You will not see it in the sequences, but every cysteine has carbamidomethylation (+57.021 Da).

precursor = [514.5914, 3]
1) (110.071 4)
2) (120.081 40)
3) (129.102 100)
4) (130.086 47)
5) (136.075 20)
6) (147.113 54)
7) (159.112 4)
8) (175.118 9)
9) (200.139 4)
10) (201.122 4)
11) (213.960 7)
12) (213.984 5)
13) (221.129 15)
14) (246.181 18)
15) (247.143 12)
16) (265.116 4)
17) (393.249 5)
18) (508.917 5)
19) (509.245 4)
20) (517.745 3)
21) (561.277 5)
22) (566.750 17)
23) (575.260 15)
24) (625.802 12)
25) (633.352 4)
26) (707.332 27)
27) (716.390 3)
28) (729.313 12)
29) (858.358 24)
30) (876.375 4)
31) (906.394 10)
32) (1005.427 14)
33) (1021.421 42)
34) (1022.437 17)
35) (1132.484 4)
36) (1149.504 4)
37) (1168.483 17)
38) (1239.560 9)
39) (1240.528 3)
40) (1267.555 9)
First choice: KYEGGREVDDFVK [99%]
Bond coverage: 7 of 12; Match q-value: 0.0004; From protein: Protein disulfide-isomerase (DPMN_114495, A0A9D4QRL5); Protein positions: 449-461; Measured neutral mass: 1540.752 Da; Stretches of unproven order: G4-D9
Fragment matches:
immonium F: 120.08
y1-18: 129.10
y1-17: 130.09
immonium Y: 136.08
y1: 147.11
y2: 246.18
internal FV: 247.14
y3: 393.25
prec-17^3: 508.92
b9-17^2: 509.25
b9^2: 517.75
y10^2: 561.28
b10-17^2: 566.75
b10^2: 575.26
y11^2: 625.80
y12^2: 707.33
b10-17: 1132.48
b10: 1149.50

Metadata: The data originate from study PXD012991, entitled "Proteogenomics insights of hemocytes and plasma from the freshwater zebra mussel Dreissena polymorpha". In terms of species, the sample is from Dreissena polymorpha. Protease: trypsin. The instrument in this experiment was Q Exactive.